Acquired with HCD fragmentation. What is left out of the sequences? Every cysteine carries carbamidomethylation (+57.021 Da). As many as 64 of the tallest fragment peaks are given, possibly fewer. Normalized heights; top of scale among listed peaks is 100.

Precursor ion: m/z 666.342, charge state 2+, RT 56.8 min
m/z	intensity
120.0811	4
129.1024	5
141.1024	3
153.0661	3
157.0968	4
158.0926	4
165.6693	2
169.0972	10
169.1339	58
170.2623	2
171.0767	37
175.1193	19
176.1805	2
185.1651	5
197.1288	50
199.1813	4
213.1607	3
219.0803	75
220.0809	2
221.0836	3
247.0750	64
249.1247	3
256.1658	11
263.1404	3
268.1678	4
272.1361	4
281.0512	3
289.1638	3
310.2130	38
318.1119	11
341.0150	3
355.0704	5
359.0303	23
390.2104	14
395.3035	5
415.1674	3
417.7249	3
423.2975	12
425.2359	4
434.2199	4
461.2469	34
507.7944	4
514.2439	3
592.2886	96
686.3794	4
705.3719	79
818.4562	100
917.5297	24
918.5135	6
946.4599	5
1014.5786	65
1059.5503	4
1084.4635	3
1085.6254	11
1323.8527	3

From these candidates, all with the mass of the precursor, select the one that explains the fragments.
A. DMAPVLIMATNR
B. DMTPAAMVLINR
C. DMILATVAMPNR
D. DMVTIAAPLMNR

A, DMAPVLIMATNR.

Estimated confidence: 99%
Explained peaks:
mz,ion
141.1024,int AP-CO
158.0926,y1-NH3
169.0972,int AP
169.1339,int PV-CO
175.1193,y1
185.1651,int VL-CO
197.1288,int PV
213.1607,int VL
219.0803,a2
247.0750,b2
268.1678,int APV
272.1361,y2-NH3
289.1638,y2
310.2130,int PVL
318.1119,b3
390.2104,y3
415.1674,b4
423.2975,int PVLI
461.2469,y4
507.7944,y9++
592.2886,y5
705.3719,y6
818.4562,y7
917.5297,y8
1014.5786,y9
1085.6254,y10